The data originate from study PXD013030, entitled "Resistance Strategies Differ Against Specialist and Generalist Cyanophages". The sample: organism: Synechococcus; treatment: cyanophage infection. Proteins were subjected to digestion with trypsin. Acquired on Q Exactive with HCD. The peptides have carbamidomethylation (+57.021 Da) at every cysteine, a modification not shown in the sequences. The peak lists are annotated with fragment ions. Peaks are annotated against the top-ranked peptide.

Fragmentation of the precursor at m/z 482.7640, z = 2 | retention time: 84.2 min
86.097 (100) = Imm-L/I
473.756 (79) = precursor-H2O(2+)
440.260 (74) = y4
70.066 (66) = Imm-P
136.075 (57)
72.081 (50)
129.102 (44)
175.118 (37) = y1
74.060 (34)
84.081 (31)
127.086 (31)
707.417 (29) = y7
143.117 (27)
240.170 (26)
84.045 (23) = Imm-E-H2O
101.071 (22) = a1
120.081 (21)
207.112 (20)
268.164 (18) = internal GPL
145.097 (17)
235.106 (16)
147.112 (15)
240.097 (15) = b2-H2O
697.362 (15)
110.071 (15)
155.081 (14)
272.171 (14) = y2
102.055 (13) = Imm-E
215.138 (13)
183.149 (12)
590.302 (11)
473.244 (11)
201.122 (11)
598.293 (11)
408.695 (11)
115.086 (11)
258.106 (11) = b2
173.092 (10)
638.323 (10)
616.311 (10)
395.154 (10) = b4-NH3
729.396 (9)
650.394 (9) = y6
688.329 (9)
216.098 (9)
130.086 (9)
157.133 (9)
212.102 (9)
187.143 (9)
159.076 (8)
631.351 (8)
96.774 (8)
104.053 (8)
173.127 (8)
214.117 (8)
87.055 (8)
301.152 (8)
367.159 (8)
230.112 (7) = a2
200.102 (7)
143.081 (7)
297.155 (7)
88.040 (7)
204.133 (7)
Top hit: QEGPLPAPR
Est. probability: 0.99
PTMs: none; Calculated monoisotopic mass: 963.5138 Da; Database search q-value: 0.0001; Observed mass: 963.513 Da; Order not shown by the fragments: Q1-E2, P4-L5, P6-A7